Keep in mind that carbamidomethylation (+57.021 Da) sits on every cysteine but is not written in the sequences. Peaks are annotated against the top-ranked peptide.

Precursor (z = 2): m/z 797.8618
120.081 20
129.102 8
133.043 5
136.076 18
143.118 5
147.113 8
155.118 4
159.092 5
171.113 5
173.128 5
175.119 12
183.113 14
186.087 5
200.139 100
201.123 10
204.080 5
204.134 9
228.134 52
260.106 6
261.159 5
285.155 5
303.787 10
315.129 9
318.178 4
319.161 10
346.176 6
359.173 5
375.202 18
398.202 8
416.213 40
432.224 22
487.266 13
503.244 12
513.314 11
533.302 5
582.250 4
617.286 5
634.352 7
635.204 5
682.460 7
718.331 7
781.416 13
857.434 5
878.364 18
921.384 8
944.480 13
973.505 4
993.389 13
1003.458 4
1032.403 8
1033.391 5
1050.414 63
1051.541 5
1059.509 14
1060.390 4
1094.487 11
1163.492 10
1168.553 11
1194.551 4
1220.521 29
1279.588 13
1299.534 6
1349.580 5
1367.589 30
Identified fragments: [(120.081, "Imm-F"), (129.102, "y1-H2O"), (133.043, "Imm-C(cam)"), (143.118, "int(GI-CO)"), (147.113, "y1"), (171.113, "int(GI)"), (200.139, "a2"), (204.134, "y2"), (228.134, "b2"), (261.159, "int(IF)"), (318.178, "int(IFG)"), (319.161, "y3"), (375.202, "b3"), (398.202, "y4-H2O"), (416.213, "y4"), (432.224, "b4"), (503.244, "y5"), (582.250, "y11²⁺"), (617.286, "y6"), (718.331, "y7"), (878.364, "y8"), (993.389, "y9"), (1032.403, "y10-H2O"), (1033.391, "y10-NH3"), (1050.414, "y10"), (1163.492, "y11"), (1220.521, "y12"), (1349.580, "y13-H2O"), (1367.589, "y13")]
Candidate peptides:
* NIFGIGDCTNSPN[Deamidated]GK, strong, 95%
Molecular formula: C66H103N19O25S; Theoretical neutral mass: 1593.7093 Da; Precursor error: -0.2 ppm; Share of listed intensity explained: 65%; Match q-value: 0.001; From protein: Sulfide:quinone oxidoreductase, mitochondrial (LOC116300013, A0A6P8IDV2); Position in protein: 348-362; Residues whose order the peaks leave open: N1-I2

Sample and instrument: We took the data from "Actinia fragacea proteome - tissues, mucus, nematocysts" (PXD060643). Species of origin: Actinia fragacea. Conditions of this sample: material: nematocysts; extract: SDT buffer protein extract, trypsin digest. Cleaved with trypsin. Instrument used: Q Exactive HF.